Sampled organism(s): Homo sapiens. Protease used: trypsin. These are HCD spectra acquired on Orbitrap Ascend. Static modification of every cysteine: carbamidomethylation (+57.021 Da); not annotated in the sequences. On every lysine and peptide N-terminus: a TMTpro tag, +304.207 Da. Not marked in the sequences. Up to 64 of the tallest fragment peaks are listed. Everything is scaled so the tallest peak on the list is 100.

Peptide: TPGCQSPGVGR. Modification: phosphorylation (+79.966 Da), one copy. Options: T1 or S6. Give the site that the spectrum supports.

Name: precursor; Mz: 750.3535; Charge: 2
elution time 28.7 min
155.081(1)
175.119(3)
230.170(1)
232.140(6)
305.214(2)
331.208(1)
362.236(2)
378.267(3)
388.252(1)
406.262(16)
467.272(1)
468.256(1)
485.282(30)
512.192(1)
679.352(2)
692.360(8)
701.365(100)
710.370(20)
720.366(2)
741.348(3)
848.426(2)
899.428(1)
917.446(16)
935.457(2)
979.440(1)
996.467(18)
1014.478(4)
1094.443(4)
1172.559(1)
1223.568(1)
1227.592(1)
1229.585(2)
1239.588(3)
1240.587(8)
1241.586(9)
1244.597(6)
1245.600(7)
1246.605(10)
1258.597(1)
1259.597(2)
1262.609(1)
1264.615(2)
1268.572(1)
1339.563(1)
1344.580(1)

The evidence from b1 at 406.262, b4 at 720.366 and y10 at 1094.443 fits S6 and not T1. S6 is the modified position, so the peptide reads TPGCQS(ph)PGVGR.

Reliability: secure
Assignments: 175.12 y1 | 232.14 y2 | 331.21 y3 | 485.28 y5 | 1094.44 y10 | 406.26 b1 | 720.37 b4 | 848.43 b5 | 1268.57 b9 | 468.26 y5-NH3 | 996.47 y10-H3PO4 | 917.45 b6-H3PO4 | 378.27 a1 | 701.37 prec-H3PO4²⁺ | 741.35 prec-H2O²⁺ | 155.08 PG internal | 305.21 whole tag